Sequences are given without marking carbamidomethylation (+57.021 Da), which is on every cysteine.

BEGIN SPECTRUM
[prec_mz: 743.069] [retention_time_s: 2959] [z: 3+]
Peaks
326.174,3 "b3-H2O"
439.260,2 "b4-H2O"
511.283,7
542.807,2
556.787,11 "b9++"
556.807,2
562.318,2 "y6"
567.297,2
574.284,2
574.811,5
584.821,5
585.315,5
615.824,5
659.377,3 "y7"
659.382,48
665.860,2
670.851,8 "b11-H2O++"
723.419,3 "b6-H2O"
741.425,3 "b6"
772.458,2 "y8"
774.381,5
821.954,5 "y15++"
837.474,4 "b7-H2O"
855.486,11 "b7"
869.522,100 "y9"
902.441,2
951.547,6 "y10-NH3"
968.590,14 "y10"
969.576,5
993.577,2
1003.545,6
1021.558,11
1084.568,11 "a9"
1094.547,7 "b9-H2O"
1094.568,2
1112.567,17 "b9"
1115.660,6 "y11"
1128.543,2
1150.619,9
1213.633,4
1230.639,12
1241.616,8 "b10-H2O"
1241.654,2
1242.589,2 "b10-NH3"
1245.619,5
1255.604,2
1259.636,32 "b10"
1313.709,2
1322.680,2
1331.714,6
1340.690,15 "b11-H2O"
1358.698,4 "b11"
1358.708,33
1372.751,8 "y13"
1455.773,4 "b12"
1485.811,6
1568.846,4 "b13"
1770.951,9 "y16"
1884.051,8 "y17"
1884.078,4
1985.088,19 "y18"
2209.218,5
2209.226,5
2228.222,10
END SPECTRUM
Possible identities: {"ELTLQRNPCFVPIPGSGLTK": "high"}
PTMs: only the fixed ones
Formula: C99H163N27O29S
Bond coverage: 12 of 19
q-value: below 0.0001

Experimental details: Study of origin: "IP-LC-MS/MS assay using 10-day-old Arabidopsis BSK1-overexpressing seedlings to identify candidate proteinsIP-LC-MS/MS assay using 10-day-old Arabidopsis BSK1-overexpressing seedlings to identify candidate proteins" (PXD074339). The sample is from Arabidopsis thaliana. Experimental condition: material: seedlings; time: 10 days; extract: anti-GFP immunoprecipitation. Proteins were cut into peptides with trypsin. Recorded with CID fragmentation (instrument: timsTOF Pro).